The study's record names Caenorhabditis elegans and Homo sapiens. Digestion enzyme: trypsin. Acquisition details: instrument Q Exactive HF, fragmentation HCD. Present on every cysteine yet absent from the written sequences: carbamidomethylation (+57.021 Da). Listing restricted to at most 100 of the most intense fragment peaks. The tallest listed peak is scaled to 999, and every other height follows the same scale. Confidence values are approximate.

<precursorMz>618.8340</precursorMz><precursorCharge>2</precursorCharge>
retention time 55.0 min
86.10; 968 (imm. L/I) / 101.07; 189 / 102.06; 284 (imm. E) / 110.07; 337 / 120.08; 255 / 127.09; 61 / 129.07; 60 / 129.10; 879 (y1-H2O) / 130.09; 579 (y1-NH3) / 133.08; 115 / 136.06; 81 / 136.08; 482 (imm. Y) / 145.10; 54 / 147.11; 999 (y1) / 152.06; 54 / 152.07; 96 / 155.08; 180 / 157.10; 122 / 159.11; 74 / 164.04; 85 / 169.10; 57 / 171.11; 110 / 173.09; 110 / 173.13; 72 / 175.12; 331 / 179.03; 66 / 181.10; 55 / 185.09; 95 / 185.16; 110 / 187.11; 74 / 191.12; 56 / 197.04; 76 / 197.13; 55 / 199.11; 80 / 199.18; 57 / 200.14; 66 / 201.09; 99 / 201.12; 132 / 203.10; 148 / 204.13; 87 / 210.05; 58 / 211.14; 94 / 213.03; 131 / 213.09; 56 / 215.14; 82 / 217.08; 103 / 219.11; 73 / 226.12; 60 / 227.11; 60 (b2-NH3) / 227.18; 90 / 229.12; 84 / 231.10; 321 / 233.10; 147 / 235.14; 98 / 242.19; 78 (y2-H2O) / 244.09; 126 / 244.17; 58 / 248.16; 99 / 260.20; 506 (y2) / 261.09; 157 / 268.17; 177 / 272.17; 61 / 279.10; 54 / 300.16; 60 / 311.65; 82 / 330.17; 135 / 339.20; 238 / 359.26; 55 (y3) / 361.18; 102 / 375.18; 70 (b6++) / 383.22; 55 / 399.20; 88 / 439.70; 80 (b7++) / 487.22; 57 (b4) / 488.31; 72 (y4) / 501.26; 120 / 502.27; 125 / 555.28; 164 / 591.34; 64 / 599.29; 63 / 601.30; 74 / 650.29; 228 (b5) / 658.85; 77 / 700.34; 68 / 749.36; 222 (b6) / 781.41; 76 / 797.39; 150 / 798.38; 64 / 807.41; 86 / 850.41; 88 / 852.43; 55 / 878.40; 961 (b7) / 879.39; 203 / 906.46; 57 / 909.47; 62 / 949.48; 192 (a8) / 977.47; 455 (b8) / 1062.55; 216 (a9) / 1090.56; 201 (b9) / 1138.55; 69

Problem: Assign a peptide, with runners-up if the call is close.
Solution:
#1 SRENYVEVLK, probability 98%

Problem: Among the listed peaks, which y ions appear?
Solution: y1, y2, y3 and y4.

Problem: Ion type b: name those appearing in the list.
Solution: b4, b5, b6, b7, b8 and b9.

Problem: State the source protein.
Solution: 26S rRNA (cytosine-C(5))-methyltransferase nsun-1 (nsun-1, Q9TYV5, Caenorhabditis elegans), residues 182 to 191.